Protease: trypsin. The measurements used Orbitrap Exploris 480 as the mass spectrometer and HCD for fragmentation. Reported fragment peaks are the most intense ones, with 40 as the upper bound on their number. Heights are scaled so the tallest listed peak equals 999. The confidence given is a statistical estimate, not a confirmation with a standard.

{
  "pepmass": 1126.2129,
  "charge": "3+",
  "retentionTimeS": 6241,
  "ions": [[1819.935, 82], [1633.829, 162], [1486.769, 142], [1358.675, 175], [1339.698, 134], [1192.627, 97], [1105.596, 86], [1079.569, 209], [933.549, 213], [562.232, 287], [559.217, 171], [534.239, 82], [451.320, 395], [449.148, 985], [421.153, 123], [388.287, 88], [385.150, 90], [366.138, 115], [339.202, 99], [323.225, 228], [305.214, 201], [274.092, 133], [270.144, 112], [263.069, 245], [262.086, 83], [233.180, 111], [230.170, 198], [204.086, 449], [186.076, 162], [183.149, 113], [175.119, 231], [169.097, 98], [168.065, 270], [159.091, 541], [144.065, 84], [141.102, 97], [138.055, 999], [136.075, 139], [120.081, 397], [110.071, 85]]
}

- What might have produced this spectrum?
  M[Oxidation]DWLVPATC[Carbamidomethyl]EPIQSVFFFSGDK[TMTpro]YYR
Reliability: very likely
Runners-up: none close

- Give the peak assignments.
  120.081 imm(F)
136.075 imm(Y)
141.102 int(PA-CO)
159.091 imm(W)
169.097 int(PA)
175.119 y1
262.086 int(TC[Carbamidomethyl])
263.069 b2
270.144 int(PAT)
305.214 whole tag
339.202 int(PIQ)
385.150 b3-CH4SO
421.153 a3
449.148 b3
534.239 a4
559.217 int(PATC[Carbamidomethyl]E)
562.232 b4
933.549 y4
1079.569 y15^2+
1105.596 y6
1192.627 y7
1339.698 y8
1358.675 y20^2+
1486.769 y9
1633.829 y10
1819.935 y12

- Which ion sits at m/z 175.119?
  The ion y1 accounts for m/z 175.119: the last residue (R), charge 1+.